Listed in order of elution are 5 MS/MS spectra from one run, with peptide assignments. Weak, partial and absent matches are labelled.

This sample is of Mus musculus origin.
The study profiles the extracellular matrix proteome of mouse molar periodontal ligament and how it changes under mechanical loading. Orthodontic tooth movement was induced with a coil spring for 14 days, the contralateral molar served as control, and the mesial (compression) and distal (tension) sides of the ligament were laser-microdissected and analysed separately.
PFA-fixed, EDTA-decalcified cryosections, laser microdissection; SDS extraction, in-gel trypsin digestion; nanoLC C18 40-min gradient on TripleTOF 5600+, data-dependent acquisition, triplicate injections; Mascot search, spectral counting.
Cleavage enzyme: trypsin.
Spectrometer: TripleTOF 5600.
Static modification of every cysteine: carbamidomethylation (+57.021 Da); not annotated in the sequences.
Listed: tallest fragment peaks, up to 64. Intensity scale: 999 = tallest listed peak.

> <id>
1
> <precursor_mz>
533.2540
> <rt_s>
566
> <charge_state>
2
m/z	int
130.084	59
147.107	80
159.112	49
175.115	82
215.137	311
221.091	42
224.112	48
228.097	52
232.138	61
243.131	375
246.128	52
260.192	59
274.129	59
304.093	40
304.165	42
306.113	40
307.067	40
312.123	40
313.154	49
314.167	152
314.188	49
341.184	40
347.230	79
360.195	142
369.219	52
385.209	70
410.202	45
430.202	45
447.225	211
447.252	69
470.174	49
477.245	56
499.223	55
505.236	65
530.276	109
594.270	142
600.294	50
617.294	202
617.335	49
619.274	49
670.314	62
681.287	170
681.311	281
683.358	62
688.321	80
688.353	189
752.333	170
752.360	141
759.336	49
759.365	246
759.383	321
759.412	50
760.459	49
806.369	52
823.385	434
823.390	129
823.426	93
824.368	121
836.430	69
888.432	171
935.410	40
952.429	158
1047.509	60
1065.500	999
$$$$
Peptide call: IEAASM[Oxidation]SGAGR
Probability: 0.99
Next best: none close
Matched peaks: 175.115 [y1], 215.137 [a2], 232.138 [y2], 243.131 [b2], 314.167 [b3], 360.195 [y4], 385.209 [b4], 430.202 [y5-NH3], 447.225 [y5], 594.270 [y6], 617.294 [y7-CH4SO], 619.274 [b6], 681.287 [y7], 752.333 [y8], 759.365 [y9-CH4SO], 823.385 [y9], 952.429 [y10]

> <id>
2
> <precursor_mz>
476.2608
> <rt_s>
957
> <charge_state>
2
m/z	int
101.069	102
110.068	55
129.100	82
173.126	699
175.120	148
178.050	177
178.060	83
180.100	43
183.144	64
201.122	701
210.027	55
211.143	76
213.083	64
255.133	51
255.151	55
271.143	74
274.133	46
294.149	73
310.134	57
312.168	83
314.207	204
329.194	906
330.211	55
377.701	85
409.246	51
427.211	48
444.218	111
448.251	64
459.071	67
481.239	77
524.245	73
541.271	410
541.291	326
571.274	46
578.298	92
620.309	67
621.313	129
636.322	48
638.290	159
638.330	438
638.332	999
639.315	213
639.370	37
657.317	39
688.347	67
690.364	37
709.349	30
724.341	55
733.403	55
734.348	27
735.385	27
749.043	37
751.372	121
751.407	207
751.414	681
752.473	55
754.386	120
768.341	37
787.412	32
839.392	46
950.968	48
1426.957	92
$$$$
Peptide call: TVLPPDGPR
Probability: 0.99
Next best: none close
Matched peaks: 173.126 [a2], 175.120 [y1], 201.122 [b2], 211.143 [internal-LP], 271.143 [y5(2+)], 312.168 [y3-NH3], 314.207 [b3], 329.194 [y3], 444.218 [y4], 524.245 [y5-NH3], 541.271 [y5], 620.309 [y6-H2O], 638.330 [y6], 733.403 [y7-H2O], 751.407 [y7]

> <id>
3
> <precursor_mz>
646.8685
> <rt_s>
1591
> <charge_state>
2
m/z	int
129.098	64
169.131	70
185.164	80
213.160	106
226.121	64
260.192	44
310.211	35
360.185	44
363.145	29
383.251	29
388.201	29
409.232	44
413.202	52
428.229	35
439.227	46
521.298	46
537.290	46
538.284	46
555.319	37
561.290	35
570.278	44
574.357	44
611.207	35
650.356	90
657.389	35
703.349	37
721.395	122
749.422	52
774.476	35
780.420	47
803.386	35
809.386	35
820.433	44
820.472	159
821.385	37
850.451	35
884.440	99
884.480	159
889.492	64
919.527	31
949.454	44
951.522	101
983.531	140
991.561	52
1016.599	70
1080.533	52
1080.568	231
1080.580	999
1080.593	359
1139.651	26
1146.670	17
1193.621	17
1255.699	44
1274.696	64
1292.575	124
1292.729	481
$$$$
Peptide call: VLPVYM[Oxidation]NSLLK
Probability: 0.99
Next best: none close
Matched peaks: 185.164 [a2], 213.160 [b2], 260.192 [y2], 310.211 [b3], 574.357 [y5], 657.389 [y6-CH4SO], 721.395 [y6], 884.440 [y7], 919.527 [y8-CH4SO], 983.531 [y8], 1080.580 [y9], 1292.729 [precursor]

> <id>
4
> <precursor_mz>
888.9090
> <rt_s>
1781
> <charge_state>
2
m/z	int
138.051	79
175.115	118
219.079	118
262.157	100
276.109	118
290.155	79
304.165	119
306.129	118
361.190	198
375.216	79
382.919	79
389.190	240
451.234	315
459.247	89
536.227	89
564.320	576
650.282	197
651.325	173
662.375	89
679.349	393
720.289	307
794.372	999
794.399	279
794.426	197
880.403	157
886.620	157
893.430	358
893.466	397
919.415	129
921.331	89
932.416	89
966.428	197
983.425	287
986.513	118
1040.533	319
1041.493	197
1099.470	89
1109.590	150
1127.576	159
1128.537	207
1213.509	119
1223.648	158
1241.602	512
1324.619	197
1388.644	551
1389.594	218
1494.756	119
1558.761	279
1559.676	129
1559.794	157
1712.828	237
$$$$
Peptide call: unassigned

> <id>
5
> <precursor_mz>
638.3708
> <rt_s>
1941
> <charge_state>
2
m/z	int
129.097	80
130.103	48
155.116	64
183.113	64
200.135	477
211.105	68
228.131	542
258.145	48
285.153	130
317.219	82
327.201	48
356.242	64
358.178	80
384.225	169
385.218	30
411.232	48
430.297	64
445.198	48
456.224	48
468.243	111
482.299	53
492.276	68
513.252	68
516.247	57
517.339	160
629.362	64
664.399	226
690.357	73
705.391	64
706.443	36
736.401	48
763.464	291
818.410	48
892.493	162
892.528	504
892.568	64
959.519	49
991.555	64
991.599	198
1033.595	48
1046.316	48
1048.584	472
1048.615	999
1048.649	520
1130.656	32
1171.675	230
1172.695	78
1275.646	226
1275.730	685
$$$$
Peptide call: NIGVEVFSLGIK
Probability: 0.99
Next best: none close
Matched peaks: 211.105 [b2-NH3], 228.131 [b2], 258.145 [internal-SLG], 285.153 [b3], 317.219 [y3], 384.225 [b4], 430.297 [y4], 517.339 [y5], 629.362 [precursor-H2O(2+)], 664.399 [y6], 763.464 [y7], 892.528 [y8], 959.519 [b9], 991.599 [y9], 1048.615 [y10], 1275.730 [precursor]